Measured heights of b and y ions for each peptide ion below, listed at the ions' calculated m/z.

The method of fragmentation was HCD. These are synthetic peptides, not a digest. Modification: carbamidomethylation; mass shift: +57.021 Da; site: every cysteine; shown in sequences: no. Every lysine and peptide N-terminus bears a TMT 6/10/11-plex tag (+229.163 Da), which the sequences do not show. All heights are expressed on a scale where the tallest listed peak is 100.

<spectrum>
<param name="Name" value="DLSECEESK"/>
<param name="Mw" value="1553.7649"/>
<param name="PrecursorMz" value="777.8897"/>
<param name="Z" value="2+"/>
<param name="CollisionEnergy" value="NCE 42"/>
<mz>345.197 376.276 458.281 463.308 545.313 592.350 674.356 721.393 834.386 881.424 963.429 1010.466 1092.472 1097.498 1179.504 1210.582</mz>
<intensity>100 24 26 34 22 17 23 8 10 12 14 5 11 9 4 4</intensity>
<label>"b1+" "y1+" "b2+" "y2+" "b3+" "y3+" "b4+" "y4+" "b5+" "y5+" "b6+" "y6+" "b7+" "y7+" "b8+" "y8+"</label>
</spectrum>

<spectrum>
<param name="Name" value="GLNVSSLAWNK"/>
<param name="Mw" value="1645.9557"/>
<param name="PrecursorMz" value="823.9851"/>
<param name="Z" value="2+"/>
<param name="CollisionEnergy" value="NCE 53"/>
<mz>287.192 376.276 400.276 490.319 514.319 613.387 676.398 700.419 747.435 787.451 900.535</mz>
<intensity>90 18 50 9 100 21 3 28 2 17 4</intensity>
<label>"b1+" "y1+" "b2+" "y2+" "b3+" "b4+" "y3+" "b5+" "y4+" "b6+" "b7+"</label>
</spectrum>

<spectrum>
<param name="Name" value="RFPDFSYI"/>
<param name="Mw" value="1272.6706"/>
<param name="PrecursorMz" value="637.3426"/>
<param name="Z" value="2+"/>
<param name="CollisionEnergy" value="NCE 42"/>
<mz>132.102 295.165 373.213 386.271 446.748 490.264 533.340 571.795 745.419 892.488 979.520</mz>
<intensity>7 9 100 13 7 8 2 3 20 5 4</intensity>
<label>"y1+" "y2+" "b4++" "b1+" "b5++" "b6++" "b2+" "b7++" "b4+" "b5+" "b6+"</label>
</spectrum>

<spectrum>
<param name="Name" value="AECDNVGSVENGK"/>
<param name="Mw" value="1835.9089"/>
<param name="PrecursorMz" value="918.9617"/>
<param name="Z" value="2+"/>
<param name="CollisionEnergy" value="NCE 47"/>
<mz>301.207 376.276 430.250 433.297 547.340 590.281 676.383 705.307 775.451 819.350 862.483 918.419 919.505 975.440 1062.472</mz>
<intensity>79 28 51 34 24 17 14 100 4 58 3 10 7 10 8</intensity>
<label>"b1+" "y1+" "b2+" "y2+" "y3+" "b3+" "y4+" "b4+" "y5+" "b5+" "y6+" "b6+" "y7+" "b7+" "b8+"</label>
</spectrum>